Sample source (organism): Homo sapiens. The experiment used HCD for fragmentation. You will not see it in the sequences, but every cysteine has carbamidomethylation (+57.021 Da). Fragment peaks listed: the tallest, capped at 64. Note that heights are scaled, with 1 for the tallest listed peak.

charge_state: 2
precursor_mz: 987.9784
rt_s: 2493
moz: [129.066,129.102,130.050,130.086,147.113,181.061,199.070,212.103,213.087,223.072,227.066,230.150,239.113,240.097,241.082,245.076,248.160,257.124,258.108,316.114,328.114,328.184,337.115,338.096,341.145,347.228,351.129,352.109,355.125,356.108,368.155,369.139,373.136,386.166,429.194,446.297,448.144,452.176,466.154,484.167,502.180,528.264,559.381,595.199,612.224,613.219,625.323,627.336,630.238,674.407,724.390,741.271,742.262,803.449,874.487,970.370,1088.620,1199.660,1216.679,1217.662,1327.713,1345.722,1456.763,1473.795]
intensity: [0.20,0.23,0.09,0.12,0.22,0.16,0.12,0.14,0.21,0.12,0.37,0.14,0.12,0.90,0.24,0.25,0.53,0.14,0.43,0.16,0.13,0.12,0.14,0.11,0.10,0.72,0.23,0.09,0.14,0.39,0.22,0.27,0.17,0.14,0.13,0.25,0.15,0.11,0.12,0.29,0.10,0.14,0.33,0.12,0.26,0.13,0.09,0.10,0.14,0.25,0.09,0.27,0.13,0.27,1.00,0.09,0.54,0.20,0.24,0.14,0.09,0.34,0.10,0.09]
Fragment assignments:
129.10 → y1-H2O
130.09 → y1-NH3
147.11 → y1
227.07 → b2-H2O
230.15 → y2-H2O
240.10 → int. EQ-H2O
245.08 → b2
248.16 → y2
257.12 → int. QQ
258.11 → int. EQ
316.11 → int. AED
328.18 → int. DLV
347.23 → y3
355.13 → int. DEQ-H2O
356.11 → b3-H2O
368.16 → int. EQQ-H2O
373.14 → int. DEQ
386.17 → int. EQQ
429.19 → int. IAED
446.30 → y4
484.17 → b4-H2O
502.18 → b4
559.38 → y5
612.22 → b5-H2O
630.24 → b5
674.41 → y6
741.27 → b6-H2O
803.45 → y7
874.49 → y8
970.37 → b8-H2O
1088.62 → y10
1199.66 → y11-NH3
1216.68 → y11
1327.71 → y12-H2O
1345.72 → y12
1456.76 → y13-NH3
Proposed peptide: EDEQQEQTIAEDLVVTK
Match confidence: secure
Intensity explained: 72%
Organism: Homo sapiens
Order taken from the database: E1-D2, E3-Q4, T8-I9